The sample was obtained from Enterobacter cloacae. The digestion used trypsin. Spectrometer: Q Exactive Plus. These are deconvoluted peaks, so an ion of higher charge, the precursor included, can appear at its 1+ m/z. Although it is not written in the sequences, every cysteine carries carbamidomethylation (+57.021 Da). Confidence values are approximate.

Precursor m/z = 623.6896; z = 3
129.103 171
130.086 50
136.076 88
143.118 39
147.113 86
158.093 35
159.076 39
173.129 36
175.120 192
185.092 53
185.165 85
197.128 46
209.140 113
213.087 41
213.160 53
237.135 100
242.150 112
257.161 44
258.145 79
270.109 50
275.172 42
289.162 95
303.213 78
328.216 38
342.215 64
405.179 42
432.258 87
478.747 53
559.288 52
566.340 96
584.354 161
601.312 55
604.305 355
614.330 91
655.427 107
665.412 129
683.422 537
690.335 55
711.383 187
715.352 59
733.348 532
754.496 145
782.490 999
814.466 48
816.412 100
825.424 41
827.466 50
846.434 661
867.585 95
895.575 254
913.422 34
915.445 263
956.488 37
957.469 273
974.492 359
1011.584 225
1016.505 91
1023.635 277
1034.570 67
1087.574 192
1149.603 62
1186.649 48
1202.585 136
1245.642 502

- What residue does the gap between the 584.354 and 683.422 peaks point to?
  Peak-to-peak difference 99.068; matches valine (V), residue mass 99.068.

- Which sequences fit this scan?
  * RVLQSVVIQIEGDEKR | 99%

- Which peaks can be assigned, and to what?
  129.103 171 unknown
130.086 50 unknown
136.076 88 unknown
143.118 39 unknown
147.113 86 unknown
158.093 35 y1-NH3
159.076 39 unknown
173.129 36 unknown
175.120 192 y1
185.092 53 unknown
185.165 85 VL-CO internal
197.128 46 unknown
209.140 113 unknown
213.087 41 unknown
213.160 53 VL internal
237.135 100 unknown
242.150 112 LQ internal
257.161 44 unknown
258.145 79 EK internal
270.109 50 unknown
275.172 42 unknown
289.162 95 unknown
303.213 78 y2
328.216 38 unknown
342.215 64 b6 2+
405.179 42 unknown
432.258 87 y3
478.747 53 y8-H2O 2+
559.288 52 unknown
566.340 96 b5-H2O
584.354 161 b5
601.312 55 unknown
604.305 355 y5
614.330 91 unknown
655.427 107 a6
665.412 129 b6-H2O
683.422 537 b6
690.335 55 unknown
711.383 187 unknown
715.352 59 unknown
733.348 532 y6
754.496 145 a7
782.490 999 b7
814.466 48 unknown
816.412 100 unknown
825.424 41 unknown
827.466 50 unknown
846.434 661 y7
867.585 95 a8
895.575 254 b8
913.422 34 unknown
915.445 263 unknown
956.488 37 y8-H2O
957.469 273 y8-NH3
974.492 359 y8
1011.584 225 unknown
1016.505 91 unknown
1023.635 277 b9
1034.570 67 unknown
1087.574 192 y9
1149.603 62 unknown
1186.649 48 y10
1202.585 136 unknown
1245.642 502 unknown

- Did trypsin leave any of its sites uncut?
  The sequence shows 2: after R1 and K15.

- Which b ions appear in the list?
  b5, b6, b7, b8 and b9.

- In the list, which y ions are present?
  y1, y2, y3, y5, y6, y7, y8, y9 and y10.